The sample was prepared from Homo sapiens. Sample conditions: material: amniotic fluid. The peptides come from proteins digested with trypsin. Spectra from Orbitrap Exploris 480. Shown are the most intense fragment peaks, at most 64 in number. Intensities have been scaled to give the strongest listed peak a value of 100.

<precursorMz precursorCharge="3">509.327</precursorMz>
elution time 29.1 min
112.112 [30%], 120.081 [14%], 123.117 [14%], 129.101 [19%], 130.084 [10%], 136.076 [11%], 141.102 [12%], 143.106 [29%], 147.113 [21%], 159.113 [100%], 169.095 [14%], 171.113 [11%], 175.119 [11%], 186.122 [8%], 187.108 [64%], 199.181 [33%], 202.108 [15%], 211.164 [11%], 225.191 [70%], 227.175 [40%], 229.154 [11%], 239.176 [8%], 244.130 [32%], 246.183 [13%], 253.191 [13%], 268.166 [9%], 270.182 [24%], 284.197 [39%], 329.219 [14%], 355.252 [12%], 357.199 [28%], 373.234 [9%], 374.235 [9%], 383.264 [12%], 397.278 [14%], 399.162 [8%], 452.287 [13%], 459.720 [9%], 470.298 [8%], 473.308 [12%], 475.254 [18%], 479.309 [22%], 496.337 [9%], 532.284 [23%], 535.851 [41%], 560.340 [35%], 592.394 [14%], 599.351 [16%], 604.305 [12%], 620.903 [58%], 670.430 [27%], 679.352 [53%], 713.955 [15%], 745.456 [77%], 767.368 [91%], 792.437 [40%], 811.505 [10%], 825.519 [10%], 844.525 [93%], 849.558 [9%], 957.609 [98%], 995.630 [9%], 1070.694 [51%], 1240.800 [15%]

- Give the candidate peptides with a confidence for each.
  VSVGLLLVK(+57.02)SVQVK
Probability: 90%

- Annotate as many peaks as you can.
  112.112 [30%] ?, 120.081 [14%] ?, 123.117 [14%] ?, 129.101 [19%] y1-H2O, 130.084 [10%] ?, 136.076 [11%] ?, 141.102 [12%] ?, 143.106 [29%] ?, 147.113 [21%] y1, 159.113 [100%] a2, 169.095 [14%] b2-H2O, 171.113 [11%] int. GL, 175.119 [11%] ?, 186.122 [8%] ?, 187.108 [64%] b2, 199.181 [33%] int. LL-CO, 202.108 [15%] ?, 211.164 [11%] ?, 225.191 [70%] ?, 227.175 [40%] int. LL, 229.154 [11%] y2-NH3, 239.176 [8%] ?, 244.130 [32%] int. SVG, 246.183 [13%] y2, 253.191 [13%] ?, 268.166 [9%] b3-H2O, 270.182 [24%] int. VGL, 284.197 [39%] int. GLL, 329.219 [14%] ?, 355.252 [12%] ?, 357.199 [28%] ?, 373.234 [9%] y6++, 374.235 [9%] ?, 383.264 [12%] int. VGLL, 397.278 [14%] ?, 399.162 [8%] ?, 452.287 [13%] ?, 459.720 [9%] ?, 470.298 [8%] y8-H2O++, 473.308 [12%] y4, 475.254 [18%] ?, 479.309 [22%] y8++, 496.337 [9%] ?, 532.284 [23%] ?, 535.851 [41%] y9++, 560.340 [35%] y5, 592.394 [14%] y10++, 599.351 [16%] ?, 604.305 [12%] ?, 620.903 [58%] y11++, 670.430 [27%] ?, 679.352 [53%] ?, 713.955 [15%] y13++, 745.456 [77%] y6, 767.368 [91%] ?, 792.437 [40%] ?, 811.505 [10%] ?, 825.519 [10%] ?, 844.525 [93%] y7, 849.558 [9%] ?, 957.609 [98%] y8, 995.630 [9%] ?, 1070.694 [51%] y9, 1240.800 [15%] y11

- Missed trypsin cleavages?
  Zero missed sites.

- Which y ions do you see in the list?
  y1, y2, y4, y5, y6, y7, y8, y9, y10, y11 and y13.

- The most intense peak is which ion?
  The peak at m/z 159.113 is a2: the first 2 residues (VS), charge 1+, minus CO.